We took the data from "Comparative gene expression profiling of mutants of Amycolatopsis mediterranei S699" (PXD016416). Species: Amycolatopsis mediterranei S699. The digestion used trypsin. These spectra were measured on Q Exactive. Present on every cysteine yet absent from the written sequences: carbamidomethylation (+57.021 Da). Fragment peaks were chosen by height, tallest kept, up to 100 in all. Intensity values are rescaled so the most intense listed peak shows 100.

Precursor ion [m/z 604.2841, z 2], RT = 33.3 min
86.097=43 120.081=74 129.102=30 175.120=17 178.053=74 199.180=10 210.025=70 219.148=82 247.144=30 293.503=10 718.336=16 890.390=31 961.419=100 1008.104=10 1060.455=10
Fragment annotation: y1 = 175.120, y6 = 718.336, y8 = 890.390, y9 = 961.419, b2 = 247.144, a2 = 219.148, Imm-L/I = 86.097, Imm-F = 120.081
Candidate sequences:
1. FVAGDDELGER | 90%
Molecular formula: C51H78N14O20
Mass error: +1.6 ppm
Intensity explained: 65%
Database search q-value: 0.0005
Protein's organism: Amycolatopsis mediterranei
Neutral mass: 1206.554 Da